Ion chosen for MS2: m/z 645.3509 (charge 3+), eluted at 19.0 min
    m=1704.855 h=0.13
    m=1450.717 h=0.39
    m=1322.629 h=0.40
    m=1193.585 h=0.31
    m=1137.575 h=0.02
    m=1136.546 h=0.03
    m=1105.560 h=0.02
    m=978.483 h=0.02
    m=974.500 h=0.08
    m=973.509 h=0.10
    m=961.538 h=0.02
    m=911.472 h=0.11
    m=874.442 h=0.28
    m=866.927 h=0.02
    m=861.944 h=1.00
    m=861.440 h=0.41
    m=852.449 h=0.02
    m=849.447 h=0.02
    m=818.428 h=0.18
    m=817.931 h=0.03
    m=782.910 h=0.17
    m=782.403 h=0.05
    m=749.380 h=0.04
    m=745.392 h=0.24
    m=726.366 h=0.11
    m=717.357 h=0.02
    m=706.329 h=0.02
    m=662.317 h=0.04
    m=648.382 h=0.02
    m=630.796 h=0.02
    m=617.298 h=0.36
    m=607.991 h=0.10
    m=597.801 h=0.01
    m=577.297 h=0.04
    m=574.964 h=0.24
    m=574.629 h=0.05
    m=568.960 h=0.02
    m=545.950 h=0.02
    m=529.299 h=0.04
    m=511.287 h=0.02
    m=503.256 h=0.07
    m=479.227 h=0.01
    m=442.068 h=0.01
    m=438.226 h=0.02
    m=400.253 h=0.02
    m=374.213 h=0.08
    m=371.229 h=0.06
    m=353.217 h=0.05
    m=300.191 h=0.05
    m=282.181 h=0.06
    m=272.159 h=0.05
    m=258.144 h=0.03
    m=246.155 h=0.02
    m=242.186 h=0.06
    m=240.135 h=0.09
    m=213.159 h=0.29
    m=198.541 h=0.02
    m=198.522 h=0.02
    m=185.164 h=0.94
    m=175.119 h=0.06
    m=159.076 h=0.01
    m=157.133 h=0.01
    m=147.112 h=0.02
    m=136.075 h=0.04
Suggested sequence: LVSAIKEGYVEKNEQAR
Match probability: 0.99
Modified residues: none | Elemental formula: C84H140N24O28 | Bonds covered: 14 of 16 | Source protein: 60S ribosomal protein L8 (SMACR_03419, A0A8S8ZCL8) | Position in protein: 217-233
Peak identities: {"136.08": "Y immonium", "159.08": "int. SA", "175.12": "y1", "185.16": "a2", "213.16": "b2", "240.14": "int. KE-18", "242.19": "int. IK", "246.16": "y2", "258.14": "int. KE", "272.16": "int. SAI", "282.18": "b3-18", "300.19": "b3", "353.22": "b4-18", "371.23": "b4", "374.21": "y3", "400.25": "int. SAIK", "503.26": "y4", "574.63": "y15^3", "617.30": "y5", "717.36": "y12-17^2", "745.39": "y6", "782.40": "y13^2", "817.93": "y14^2", "861.44": "y15^2", "874.44": "y7", "961.54": "b9", "973.51": "y8", "1193.59": "y10", "1322.63": "y11", "1450.72": "y12", "1704.86": "y15-17"}

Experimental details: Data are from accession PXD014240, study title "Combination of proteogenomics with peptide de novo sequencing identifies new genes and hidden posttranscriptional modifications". Biological source: Sordaria macrospora. Sample conditions: strain: R19027 (wild type); genotype: wild type; genome: PRJNA391581; material: mycelium; time: 7 days; medium: BMM liquid medium; method: trypsin digestion, pH 8. The digestion used trypsin.